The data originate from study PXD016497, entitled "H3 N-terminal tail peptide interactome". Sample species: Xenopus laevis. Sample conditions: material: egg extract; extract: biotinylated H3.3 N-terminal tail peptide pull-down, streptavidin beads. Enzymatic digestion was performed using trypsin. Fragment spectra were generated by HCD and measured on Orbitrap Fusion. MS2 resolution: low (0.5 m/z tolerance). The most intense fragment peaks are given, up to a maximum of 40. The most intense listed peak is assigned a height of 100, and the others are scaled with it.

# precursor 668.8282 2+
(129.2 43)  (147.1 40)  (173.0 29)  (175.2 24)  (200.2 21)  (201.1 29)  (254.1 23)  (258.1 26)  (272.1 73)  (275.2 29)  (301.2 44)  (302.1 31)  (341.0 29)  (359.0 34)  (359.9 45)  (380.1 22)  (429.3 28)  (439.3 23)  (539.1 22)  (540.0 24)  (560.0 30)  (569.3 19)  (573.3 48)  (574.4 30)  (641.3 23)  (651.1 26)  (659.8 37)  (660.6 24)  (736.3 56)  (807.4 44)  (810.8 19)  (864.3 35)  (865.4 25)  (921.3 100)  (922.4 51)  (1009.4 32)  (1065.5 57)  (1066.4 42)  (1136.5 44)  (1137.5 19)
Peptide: EAAGSGGAYTTVPR (secure, 99%)
Modified residues: none
Formula: C56H89N17O21
Measured neutral mass: 1335.642 Da
Peak annotations:
a2	173.0
y1	175.2
b2	201.1
b3-H2O or y2-H2O	254.1
y2	272.1
y12-H2O^2	560.0
y5	573.3
prec-H2O^2	659.8
y6	736.3
y7	807.4
y8	864.3
y8 isotope	865.4
y9	921.3
y9 isotope	922.4
y11	1065.5
y11 isotope	1066.4
y12	1136.5
y12 isotope	1137.5